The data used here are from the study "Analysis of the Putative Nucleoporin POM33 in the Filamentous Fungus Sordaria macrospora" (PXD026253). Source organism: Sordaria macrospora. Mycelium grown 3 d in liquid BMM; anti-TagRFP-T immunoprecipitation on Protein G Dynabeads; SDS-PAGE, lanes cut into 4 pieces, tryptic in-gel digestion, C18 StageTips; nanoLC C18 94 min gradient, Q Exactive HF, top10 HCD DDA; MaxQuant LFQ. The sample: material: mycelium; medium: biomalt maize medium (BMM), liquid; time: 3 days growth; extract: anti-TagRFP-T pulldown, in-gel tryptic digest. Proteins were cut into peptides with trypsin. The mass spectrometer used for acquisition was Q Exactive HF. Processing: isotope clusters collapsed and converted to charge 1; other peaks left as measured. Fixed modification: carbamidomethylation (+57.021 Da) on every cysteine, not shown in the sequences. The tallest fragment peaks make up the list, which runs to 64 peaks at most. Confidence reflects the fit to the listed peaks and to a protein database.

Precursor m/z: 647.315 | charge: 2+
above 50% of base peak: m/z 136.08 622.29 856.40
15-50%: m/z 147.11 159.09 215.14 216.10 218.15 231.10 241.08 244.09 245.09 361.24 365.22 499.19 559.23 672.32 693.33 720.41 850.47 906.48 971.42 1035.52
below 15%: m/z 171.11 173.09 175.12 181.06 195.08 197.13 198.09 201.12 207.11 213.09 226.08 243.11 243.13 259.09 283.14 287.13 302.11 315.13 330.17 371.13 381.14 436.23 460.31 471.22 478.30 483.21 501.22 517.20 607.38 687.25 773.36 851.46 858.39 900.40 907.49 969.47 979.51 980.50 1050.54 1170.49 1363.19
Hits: {"EEEWNQLFAK": "90%"}
Molecular formula: C59H84N14O19; Calculated mass: 1292.6037 Da; Intensity explained: 22%; Backbone bonds with an ion: 7 of 9; From protein: Transketolase (SMACR_04018, A0A8S8ZPE7); Species: Sordaria macrospora; Observed mass: 1292.615 Da
Annotated peaks:
y1	147.11
imm W	159.09
y2-NH3	201.12
y2	218.15
a2	231.10
b2-H2O	241.08
b2	259.09
y3	365.22
y4	478.30
y6	720.41
y7	906.48
y8	1035.52